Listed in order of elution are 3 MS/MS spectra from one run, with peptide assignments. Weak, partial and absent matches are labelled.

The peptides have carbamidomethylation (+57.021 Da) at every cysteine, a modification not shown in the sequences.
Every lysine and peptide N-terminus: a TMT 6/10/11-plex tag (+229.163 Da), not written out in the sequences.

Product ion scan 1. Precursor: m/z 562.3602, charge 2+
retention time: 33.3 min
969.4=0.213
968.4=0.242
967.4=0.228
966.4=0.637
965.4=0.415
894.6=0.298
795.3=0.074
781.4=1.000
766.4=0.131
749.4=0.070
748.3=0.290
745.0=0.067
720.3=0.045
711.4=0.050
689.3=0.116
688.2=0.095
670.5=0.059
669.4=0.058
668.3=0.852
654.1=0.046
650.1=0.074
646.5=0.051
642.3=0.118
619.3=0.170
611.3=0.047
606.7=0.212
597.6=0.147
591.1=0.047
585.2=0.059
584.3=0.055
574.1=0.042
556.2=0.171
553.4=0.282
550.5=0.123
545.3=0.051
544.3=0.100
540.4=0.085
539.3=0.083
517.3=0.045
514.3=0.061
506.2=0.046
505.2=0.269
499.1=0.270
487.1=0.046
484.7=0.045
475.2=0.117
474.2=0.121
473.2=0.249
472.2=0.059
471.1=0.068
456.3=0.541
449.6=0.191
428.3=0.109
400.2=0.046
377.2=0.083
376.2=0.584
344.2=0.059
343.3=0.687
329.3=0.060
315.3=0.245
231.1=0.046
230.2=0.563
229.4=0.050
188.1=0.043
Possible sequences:
  LLGVHSLR	0.40
Precursor neutral mass: 1122.706 Da
Fragment assignments: 781.4 -> y(7), 668.3 -> y(6), 343.3 -> b(1), 456.3 -> b(2), 553.4 -> prec-H2O++, 315.3 -> a(1), 428.3 -> a(2), 669.4 -> y(6) 13C, 611.3 -> y(5)

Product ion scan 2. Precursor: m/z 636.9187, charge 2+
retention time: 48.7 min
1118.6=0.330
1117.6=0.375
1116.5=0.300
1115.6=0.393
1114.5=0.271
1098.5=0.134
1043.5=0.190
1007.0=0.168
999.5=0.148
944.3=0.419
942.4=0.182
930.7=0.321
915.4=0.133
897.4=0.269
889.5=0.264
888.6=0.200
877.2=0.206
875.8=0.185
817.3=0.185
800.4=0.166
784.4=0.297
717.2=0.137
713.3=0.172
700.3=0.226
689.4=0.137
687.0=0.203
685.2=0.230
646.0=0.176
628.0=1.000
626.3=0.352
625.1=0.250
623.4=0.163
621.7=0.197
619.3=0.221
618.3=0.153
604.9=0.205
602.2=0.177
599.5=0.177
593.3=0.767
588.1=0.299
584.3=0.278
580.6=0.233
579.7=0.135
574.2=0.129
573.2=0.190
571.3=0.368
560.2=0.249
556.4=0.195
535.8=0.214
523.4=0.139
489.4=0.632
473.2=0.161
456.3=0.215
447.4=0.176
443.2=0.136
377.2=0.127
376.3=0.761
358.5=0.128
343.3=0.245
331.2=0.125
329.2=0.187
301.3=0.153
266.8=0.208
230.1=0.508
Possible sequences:
  LLQEALK	0.80
Precursor neutral mass: 1271.823 Da
Fragment assignments: 628.0 -> prec-H2O++, 376.3 -> y(1), 489.4 -> y(2), 930.7 -> y(6), 784.4 -> b(5), 584.3 -> b(3), 897.4 -> b(6), 560.2 -> y(3), 343.3 -> b(1), 456.3 -> b(2), 556.4 -> a(3), 817.3 -> y(5), 713.3 -> b(4), 800.4 -> y(5)-NH3, 689.4 -> y(4), 377.2 -> y(1) 13C

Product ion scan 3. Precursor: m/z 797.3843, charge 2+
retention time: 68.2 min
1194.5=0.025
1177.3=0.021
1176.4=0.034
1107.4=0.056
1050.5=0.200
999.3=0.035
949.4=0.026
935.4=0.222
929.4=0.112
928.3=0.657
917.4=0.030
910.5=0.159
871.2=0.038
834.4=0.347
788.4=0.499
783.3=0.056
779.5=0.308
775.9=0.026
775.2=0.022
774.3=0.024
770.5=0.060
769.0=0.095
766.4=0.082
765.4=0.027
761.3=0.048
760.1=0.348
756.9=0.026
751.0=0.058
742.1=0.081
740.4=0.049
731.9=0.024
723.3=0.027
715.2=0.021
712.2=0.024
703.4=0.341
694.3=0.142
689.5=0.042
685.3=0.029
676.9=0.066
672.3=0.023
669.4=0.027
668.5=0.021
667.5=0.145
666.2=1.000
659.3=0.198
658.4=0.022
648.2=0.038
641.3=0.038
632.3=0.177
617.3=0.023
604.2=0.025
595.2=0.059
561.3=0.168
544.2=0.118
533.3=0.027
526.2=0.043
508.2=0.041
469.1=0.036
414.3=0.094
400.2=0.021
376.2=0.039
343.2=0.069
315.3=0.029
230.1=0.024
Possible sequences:
  LGSESMTHSEMR	0.60
Precursor neutral mass: 1592.754 Da
Fragment assignments: 788.4 -> prec-H2O++, 834.4 -> b(6), 703.4 -> b(5), 935.4 -> b(7), 659.3 -> y(5), 343.2 -> b(1), 1107.4 -> y(9), 641.3 -> y(5)-H2O, 1176.4 -> y(10)-H2O, 917.4 -> b(7)-H2O, 315.3 -> a(1), 685.3 -> b(5)-H2O, 1194.5 -> y(10), 400.2 -> b(2)

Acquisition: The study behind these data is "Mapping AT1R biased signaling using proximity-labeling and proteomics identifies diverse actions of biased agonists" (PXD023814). The analysed material came from Homo sapiens. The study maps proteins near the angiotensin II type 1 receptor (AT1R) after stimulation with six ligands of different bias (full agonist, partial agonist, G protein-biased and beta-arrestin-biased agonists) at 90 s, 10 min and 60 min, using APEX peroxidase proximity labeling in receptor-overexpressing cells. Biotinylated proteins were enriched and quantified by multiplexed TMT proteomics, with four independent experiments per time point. Sample details: material: cells (streptavidin-enriched proximity-labeled proteins); genotype: doxycycline-inducible AT1R-APEX overexpression; extract: biotin-streptavidin enrichment; method: TMT multiplexed labeling, Orbitrap. Digestion: trypsin. MS2 fragmentation method: CID. Low-resolution MS/MS; allow 0.5 m/z on fragment masses.